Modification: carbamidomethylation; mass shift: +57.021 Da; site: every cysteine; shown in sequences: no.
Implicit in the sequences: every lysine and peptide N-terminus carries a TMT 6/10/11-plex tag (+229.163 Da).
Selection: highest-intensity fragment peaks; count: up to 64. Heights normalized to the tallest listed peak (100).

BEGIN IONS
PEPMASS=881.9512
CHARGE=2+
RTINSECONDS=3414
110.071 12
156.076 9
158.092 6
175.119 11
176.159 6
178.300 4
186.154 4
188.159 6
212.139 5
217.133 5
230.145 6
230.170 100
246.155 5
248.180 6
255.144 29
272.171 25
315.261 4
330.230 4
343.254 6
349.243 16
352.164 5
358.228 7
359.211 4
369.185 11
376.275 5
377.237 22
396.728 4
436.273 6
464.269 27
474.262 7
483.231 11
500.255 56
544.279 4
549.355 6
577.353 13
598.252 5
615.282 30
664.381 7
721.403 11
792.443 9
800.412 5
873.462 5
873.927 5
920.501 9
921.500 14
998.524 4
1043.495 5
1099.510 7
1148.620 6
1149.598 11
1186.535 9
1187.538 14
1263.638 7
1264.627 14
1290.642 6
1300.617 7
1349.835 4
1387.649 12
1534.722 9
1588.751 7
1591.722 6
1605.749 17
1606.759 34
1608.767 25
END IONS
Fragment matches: 158.09 y1-17 | 175.12 y1 | 230.17 cleaved tag | 255.14 y2-17 | 272.17 y2 | 349.24 a1 | 369.19 y3-17 | 377.24 b1 | 436.27 a2 | 464.27 b2 | 483.23 y4-17 | 500.26 y4 | 549.36 a3 | 577.35 b3 | 598.25 y5-17 | 615.28 y5 | 664.38 b4 | 721.40 b5 | 792.44 b6 | 920.50 b7 | 1099.51 y10 | 1148.62 b9 | 1186.54 y11 | 1263.64 b10
Putative IDs:
* FSLSGAQIDDNNPR, confident, 99%
Molecular formula: C72[13C]4H120N21[15N]O26 | Calculated mass: 1761.8849 Da | Share of listed intensity explained: 58% | Bond coverage: 11 of 13 | Observed mass: 1761.888 Da

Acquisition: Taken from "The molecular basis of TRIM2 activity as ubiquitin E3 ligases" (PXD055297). The study covers Homo sapiens and Mus musculus. The sample: method: TMT isobaric labelling, high pH reversed-phase fractionation, nanoLC-MS/MS DDA; fraction: fraction 11. The peptides come from proteins digested with trypsin. Spectra were acquired by HCD fragmentation.